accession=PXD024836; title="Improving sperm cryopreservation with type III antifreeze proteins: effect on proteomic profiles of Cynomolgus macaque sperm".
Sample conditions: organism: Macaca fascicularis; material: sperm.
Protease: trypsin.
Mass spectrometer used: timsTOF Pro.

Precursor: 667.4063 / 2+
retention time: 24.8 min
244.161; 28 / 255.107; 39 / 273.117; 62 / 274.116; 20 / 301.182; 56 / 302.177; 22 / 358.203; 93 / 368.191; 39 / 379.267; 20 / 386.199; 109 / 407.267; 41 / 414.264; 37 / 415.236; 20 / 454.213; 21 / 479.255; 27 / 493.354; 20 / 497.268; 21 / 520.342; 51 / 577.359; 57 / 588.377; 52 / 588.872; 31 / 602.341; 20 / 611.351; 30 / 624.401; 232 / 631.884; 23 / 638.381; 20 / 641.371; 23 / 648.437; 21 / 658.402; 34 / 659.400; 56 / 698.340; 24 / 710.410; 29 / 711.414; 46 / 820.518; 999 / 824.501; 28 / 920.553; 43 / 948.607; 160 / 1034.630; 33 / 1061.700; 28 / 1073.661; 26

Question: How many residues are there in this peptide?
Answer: 13 residues.

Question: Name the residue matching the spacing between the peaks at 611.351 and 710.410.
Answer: With a residue mass of 99.068, valine (V) matches the gap of 99.059.

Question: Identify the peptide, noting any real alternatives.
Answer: ASNLKPVPLIGPK, probability 99%

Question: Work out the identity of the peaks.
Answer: 244.16 = y_2, 301.18 = y_3, 414.26 = y_4, 624.40 = y_6, 820.52 = y_8, 948.61 = y_9, 1061.70 = y_10, 588.38 = y_11(2+), 631.88 = y_12(2+), 273.12 = b_3, 386.20 = b_4, 611.35 = b_6, 710.41 = b_7, 920.55 = b_9, 255.11 = b_3-18, 368.19 = b_4-18, 497.27 = b_5-17, 358.20 = a_4, 658.40 = parent-18(2+), 520.34 = internal-PVPLI

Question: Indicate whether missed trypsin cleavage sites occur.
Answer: No missed sites.

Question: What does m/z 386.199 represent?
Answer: The peak at m/z 386.199 is assigned to b_4, which represents the first 4 residues (ASNL), charge 1+.

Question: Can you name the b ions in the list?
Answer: b3, b4, b6, b7 and b9.